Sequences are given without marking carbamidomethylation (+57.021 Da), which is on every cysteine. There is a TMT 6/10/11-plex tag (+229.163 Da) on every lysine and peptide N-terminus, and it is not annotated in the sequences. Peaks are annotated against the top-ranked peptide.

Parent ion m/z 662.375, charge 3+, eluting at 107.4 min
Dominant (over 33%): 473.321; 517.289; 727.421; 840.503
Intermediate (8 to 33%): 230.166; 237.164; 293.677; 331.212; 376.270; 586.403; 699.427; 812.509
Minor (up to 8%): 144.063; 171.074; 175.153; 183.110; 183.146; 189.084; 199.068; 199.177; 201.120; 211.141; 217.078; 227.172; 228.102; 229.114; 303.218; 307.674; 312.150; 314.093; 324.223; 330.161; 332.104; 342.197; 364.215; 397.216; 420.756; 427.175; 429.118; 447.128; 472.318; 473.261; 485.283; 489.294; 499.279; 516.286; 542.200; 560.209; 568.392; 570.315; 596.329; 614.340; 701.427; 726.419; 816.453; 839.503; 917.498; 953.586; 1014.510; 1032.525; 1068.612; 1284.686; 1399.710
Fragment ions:
183.146 → internal PL-28
189.084 → internal DT-28
199.068 → internal DT-18
199.177 → internal LI-28
201.120 → internal LD-28
211.141 → internal PL
217.078 → internal DT
227.172 → internal LI
229.114 → internal LD
230.166 → cleaved tag
237.164 → y_2^2
303.218 → a_1
312.150 → internal LDT-18
314.093 → internal DTD-18
324.223 → internal PLI
330.161 → internal LDT
331.212 → b_1
332.104 → internal DTD
342.197 → internal ILD
376.270 → y_1
397.216 → internal WPL
447.128 → internal DTDD
473.321 → y_2
489.294 → a_2
499.279 → b_2-18
517.289 → b_2
568.392 → y_3-18
586.403 → y_3
596.329 → b_3-18
614.340 → b_3
699.427 → a_4
701.427 → y_4
727.421 → b_4
812.509 → a_5
816.453 → y_5
840.503 → b_5
917.498 → y_6
953.586 → b_6
1014.510 → y_7-18
1032.525 → y_7
1068.612 → b_7
1284.686 → b_9
1399.710 → b_10
What it could be: {"TWPLILDTDDLPK": "secure, 99%"}
Elemental formula: C87[13C]8H151N17[15N]2O26 | Matched intensity: 88% | Cleavages seen: 12 of 12 | From protein: Disco interacting protein 2 homolog C (Dip2c, E9PWR4) | Species: Mus musculus | Observed mass: 1984.103 Da | Order taken from the database: none

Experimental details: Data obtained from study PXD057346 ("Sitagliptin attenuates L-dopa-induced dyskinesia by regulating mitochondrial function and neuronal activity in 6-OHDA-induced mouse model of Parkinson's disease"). The analysed material came from Mus musculus. Experimental condition: run type: fraction series; material: striatum; mixed conditions: vehicle + L-dopa and sitagliptin + L-dopa; fraction: fraction 07. Protease used: trypsin. Instrument used: Orbitrap Exploris 240. Fragmentation used: HCD.